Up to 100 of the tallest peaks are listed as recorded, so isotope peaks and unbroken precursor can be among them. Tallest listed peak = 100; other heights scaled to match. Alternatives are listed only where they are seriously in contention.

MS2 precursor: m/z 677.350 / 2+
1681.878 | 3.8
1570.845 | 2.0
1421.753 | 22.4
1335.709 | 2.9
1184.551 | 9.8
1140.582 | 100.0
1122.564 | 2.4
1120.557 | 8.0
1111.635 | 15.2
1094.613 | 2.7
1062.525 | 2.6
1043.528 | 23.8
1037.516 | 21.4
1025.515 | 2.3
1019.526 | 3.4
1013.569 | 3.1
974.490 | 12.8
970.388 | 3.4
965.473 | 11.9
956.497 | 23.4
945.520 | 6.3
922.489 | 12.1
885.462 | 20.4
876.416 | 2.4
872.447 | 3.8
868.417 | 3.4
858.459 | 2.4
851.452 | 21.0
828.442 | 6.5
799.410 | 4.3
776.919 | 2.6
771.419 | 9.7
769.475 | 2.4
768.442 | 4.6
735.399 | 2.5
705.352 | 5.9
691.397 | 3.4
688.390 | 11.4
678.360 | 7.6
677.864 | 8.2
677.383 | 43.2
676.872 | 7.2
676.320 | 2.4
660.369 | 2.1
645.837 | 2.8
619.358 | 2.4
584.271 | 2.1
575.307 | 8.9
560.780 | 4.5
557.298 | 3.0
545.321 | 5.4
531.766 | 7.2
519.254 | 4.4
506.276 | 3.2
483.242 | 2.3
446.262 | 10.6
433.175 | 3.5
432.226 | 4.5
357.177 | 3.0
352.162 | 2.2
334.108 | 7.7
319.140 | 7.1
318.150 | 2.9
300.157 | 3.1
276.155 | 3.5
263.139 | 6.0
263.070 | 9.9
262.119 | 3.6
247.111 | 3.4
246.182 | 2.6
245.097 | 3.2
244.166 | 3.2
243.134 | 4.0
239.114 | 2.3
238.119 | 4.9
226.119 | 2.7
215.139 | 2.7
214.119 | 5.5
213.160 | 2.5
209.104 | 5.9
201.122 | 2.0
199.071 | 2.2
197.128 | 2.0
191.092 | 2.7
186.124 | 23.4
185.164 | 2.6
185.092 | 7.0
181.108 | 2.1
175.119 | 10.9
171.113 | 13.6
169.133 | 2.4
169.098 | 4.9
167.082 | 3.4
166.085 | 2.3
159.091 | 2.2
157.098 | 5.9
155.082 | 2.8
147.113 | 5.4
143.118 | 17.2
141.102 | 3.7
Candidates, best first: {"NVPSAGGPEAWIR": "99%"}
Formula: C60H92N18O18; Intensity explained: 32%; Bonds covered: 8 of 12; Source protein: LPXTG cell wall anchor domain-containing protein (SRIMR7_14800, A0ABY3Z0B5); Residues: 70-82; Order taken from the database: N1-V2, P8-E9, A10-I12
Fragment matches:
ion	m/z
immonium W	159.09
y1	175.12
a2	186.12
b2	214.12
y4	545.32
y6	771.42
y7	828.44
y8	885.46
y9	956.50
y10-H2O	1025.52
y10	1043.53
y11-H2O	1122.56
y11	1140.58

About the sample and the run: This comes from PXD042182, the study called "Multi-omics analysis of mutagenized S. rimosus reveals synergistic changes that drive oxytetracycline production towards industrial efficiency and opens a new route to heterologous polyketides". Sampled organism(s): Streptomyces rimosus subsp. rimosus. Multi-omics comparison of wild-type Streptomyces rimosus with a classical-mutagenesis oxytetracycline hyperproducer, and a derivative in which the oxytetracycline cluster was deleted, grown in mannitol minimal medium. Label-free proteomes were taken during the oxytetracycline production phase (24 h) in biological triplicates. The runs here are MaxQuant peak-list partitions that each contain spectra from all samples. The sample: material: cells. Digestion protease: trypsin. Measurements were performed with Q Exactive HF as the instrument. These are deconvoluted peaks, so an ion of higher charge, the precursor included, can appear at its 1+ m/z.